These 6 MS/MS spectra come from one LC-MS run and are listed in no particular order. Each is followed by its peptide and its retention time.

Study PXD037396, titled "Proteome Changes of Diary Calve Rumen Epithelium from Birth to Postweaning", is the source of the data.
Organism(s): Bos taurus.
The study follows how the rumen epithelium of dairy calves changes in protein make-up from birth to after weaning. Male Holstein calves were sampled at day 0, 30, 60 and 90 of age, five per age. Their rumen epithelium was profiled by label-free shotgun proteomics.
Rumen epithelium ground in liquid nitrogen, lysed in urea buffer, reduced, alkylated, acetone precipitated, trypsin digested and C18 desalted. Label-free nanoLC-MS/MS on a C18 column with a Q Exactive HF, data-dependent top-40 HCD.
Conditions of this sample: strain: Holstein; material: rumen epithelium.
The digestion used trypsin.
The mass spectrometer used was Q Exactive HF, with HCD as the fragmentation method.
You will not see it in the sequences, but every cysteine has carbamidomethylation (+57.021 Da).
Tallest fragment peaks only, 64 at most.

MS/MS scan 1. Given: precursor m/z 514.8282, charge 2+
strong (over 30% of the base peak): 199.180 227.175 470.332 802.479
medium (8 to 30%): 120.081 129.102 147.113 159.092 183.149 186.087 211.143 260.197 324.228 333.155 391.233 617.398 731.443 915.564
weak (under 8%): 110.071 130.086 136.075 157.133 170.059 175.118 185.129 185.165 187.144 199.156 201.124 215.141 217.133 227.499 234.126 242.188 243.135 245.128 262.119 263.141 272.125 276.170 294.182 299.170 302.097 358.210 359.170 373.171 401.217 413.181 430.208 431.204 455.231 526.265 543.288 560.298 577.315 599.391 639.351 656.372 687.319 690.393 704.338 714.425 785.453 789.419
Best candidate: LLANFPLLK (secure, 99%)
Peaks accounted for:
m/z 199.180: a2
m/z 802.479: y7
m/z 470.332: y4
m/z 227.175: b2
m/z 120.081: imm F
m/z 731.443: y6
m/z 617.398: y5
m/z 915.564: y8
m/z 211.143: int PL
m/z 260.197: y2
m/z 129.102: y1-H2O
m/z 147.113: y1
m/z 324.228: int PLL
m/z 183.149: int PL-CO
m/z 186.087: int AN
m/z 333.155: int ANF
m/z 217.133: int FP-CO
m/z 157.133: int LA-CO
m/z 245.128: int FP
m/z 656.372: b6
m/z 130.086: y1-NH3
m/z 785.453: y7-NH3
m/z 430.208: int ANFP
m/z 299.170: int LAN
m/z 185.129: int LA
m/z 358.210: int FPL
m/z 639.351: b6-NH3
m/z 359.170: int NFP
m/z 262.119: int NF
Eluted at 52.2 min

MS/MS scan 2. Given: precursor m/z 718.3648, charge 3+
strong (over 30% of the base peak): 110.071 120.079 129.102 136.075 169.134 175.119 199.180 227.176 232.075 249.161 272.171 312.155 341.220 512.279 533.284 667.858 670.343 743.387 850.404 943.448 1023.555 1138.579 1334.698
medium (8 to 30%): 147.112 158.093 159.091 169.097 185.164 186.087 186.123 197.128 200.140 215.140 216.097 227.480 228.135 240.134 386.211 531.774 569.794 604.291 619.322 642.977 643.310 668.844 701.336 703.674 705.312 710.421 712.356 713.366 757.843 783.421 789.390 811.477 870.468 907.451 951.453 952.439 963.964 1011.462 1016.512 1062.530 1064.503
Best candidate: LLNLGKDDNNLCLHFNPR (secure, 99%)
Peaks accounted for:
m/z 670.343: y5
m/z 199.180: a2
m/z 175.119: y1
m/z 943.448: y7
m/z 110.071: imm H
m/z 850.404: y14^2
m/z 533.284: y4
m/z 341.220: b3
m/z 227.176: b2
m/z 120.079: imm F
m/z 272.171: y2
m/z 783.421: y6
m/z 643.310: y16^3+i
m/z 757.843: y12^2
m/z 963.964: y16^2
m/z 386.211: y3
m/z 712.356: prec-H2O^3
m/z 642.977: y16^3
m/z 158.093: y1-NH3
Eluted at 50.5 min

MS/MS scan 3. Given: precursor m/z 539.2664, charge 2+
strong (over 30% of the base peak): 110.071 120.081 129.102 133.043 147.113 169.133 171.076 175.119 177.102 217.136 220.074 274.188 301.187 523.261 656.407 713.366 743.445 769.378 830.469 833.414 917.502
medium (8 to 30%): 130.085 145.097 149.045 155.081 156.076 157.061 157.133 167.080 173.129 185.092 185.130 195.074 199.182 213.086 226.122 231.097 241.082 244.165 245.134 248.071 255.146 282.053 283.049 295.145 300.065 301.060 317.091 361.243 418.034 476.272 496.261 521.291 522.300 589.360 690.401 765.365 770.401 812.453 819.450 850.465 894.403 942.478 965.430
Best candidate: CSSSPSVVVR (probable, 95%)
Peaks accounted for:
m/z 656.407: y6
m/z 175.119: y1
m/z 830.469: y8
m/z 220.074: a2
m/z 133.043: a1
m/z 917.502: y9
m/z 274.188: y2
m/z 743.445: y7
m/z 248.071: b2
m/z 317.091: b3-H2O
m/z 812.453: y8-H2O
Eluted at 19.3 min

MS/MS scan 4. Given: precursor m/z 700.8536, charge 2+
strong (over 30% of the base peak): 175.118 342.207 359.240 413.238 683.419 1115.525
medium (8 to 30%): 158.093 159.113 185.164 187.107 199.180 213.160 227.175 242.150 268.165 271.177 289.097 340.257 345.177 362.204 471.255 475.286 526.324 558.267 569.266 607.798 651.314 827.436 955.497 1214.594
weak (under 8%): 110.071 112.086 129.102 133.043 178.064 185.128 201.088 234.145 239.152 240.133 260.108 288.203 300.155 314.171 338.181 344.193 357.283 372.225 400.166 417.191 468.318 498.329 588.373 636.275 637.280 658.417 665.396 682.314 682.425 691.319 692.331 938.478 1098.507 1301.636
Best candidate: VSVCQKPYTYR (secure, 99%)
Peaks accounted for:
m/z 175.118: y1
m/z 1115.525: y8
m/z 827.436: y6
m/z 955.497: y7
m/z 558.267: y8^2
m/z 651.314: y10^2
m/z 187.107: b2
m/z 607.798: y9^2
m/z 268.165: b3-H2O
m/z 159.113: a2
m/z 1214.594: y9
m/z 158.093: y1-NH3
m/z 133.043: imm C(cam)
m/z 692.331: prec-NH3^2
m/z 682.314: y5-NH3
m/z 1098.507: y8-NH3
m/z 338.181: y2
m/z 112.086: imm R-NH3
m/z 1301.636: y10
m/z 417.191: int CQK
m/z 938.478: y7-NH3
Eluted at 15.1 min

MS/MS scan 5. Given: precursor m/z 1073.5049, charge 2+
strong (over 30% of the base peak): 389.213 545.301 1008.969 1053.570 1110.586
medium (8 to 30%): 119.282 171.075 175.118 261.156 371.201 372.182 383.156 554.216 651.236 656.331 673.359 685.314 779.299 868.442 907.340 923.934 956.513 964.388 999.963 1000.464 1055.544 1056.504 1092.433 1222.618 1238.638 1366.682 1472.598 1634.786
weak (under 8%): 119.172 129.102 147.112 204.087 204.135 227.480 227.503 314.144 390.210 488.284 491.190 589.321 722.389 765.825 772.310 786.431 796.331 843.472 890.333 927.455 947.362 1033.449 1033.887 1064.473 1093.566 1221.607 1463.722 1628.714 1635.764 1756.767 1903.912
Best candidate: GAPGPDGNNGAQGPP(+15.99)GLQGVQGGK (probable, 90%)
Peaks accounted for:
m/z 1053.570: y11
m/z 1110.586: y12
m/z 545.301: y6
m/z 389.213: y4
m/z 261.156: y3
m/z 1000.464: y22-H2O^2
m/z 956.513: y10
m/z 372.182: y4-NH3
m/z 673.359: y7
m/z 656.331: y7-NH3
m/z 1238.638: y13
m/z 923.934: y20-NH3^2
m/z 1366.682: y15
m/z 1634.786: y18-NH3
m/z 171.075: int P(+15.99)G
m/z 371.201: y4-H2O
m/z 1222.618: y13-NH3+i
m/z 147.112: y1
m/z 843.472: y9
m/z 1463.722: y16-NH3
m/z 1221.607: y13-NH3
m/z 204.135: y2
m/z 488.284: y5
m/z 1093.566: y12-NH3
m/z 1903.912: y21-NH3
m/z 314.144: int GAQG
m/z 129.102: y1-H2O
Eluted at 21.1 min

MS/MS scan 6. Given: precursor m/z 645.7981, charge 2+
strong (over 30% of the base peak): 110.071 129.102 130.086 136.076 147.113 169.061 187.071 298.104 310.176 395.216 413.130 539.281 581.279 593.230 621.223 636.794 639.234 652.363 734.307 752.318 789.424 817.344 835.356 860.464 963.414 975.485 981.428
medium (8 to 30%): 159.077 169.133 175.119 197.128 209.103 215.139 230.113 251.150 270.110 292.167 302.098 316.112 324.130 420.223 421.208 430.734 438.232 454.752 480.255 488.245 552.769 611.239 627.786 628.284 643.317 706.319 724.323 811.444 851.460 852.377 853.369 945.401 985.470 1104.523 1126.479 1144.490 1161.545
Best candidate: EGEDAHLTQYK (secure, 99%)
Peaks accounted for:
m/z 539.281: y4
m/z 310.176: y2
m/z 147.113: y1
m/z 652.363: y5
m/z 789.424: y6
m/z 136.076: imm Y
m/z 636.794: prec-H2O^2
m/z 621.223: b6-H2O
m/z 110.071: imm H
m/z 129.102: y1-H2O
m/z 835.356: b8-H2O
m/z 963.414: b9-H2O
m/z 639.234: b6
m/z 169.061: b2-H2O
m/z 975.485: y8
m/z 187.071: b2
m/z 130.086: y1-NH3
m/z 581.279: y10^2
m/z 752.318: b7
m/z 860.464: y7
m/z 734.307: b7-H2O
m/z 413.130: b4-H2O
m/z 981.428: b9
m/z 298.104: b3-H2O
m/z 395.216: y6^2
m/z 853.369: b8
m/z 611.239: a6
m/z 421.208: y3-NH3
m/z 438.232: y3
m/z 430.734: y7^2
m/z 420.223: y3-H2O
m/z 724.323: a7
m/z 488.245: y8^2
m/z 159.077: a2
m/z 197.128: int LT-H2O
m/z 230.113: int TQ
m/z 251.150: int HL
m/z 292.167: y2-H2O
m/z 1144.490: b10
m/z 324.130: int DAH
m/z 209.103: int AH
m/z 1161.545: y10
m/z 215.139: int LT
m/z 480.255: int HLTQ
m/z 302.098: int GED
m/z 552.769: y9^2
m/z 1104.523: y9
m/z 316.112: b3
m/z 1126.479: b10-H2O
Eluted at 24.6 min